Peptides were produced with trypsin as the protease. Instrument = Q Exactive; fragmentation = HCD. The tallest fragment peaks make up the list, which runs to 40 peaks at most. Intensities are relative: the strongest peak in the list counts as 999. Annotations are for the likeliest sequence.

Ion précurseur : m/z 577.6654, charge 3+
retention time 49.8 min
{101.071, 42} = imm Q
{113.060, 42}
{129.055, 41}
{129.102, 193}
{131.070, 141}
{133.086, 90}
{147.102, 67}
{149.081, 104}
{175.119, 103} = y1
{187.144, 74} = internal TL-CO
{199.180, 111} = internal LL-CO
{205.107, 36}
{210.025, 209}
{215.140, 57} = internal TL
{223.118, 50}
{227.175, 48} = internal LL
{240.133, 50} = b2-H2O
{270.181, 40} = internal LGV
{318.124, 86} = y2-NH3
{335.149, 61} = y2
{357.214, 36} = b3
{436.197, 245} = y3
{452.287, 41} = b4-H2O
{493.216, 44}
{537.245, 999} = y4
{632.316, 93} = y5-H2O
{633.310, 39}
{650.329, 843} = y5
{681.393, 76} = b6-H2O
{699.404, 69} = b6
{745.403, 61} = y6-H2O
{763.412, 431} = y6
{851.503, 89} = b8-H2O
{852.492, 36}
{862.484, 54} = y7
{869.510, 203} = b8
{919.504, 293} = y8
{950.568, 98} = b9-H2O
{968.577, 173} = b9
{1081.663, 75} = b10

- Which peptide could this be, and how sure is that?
  EKVLQTLGVLLTTC[Carbamidomethyl]R (almost certain)

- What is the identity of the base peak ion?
  Peak m/z 537.245 -> y4: the last 4 residues (TTCR), charge 1+.

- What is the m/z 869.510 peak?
  The ion at m/z 869.510 is b8, corresponding to the first 8 residues (EKVLQTLG), charge 1+.

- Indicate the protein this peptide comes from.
  Nucleotide exchange factor SIL1 (SIL1, Q9H173), residues 395 to 409.

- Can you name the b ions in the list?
  b3, b6, b8, b9 and b10.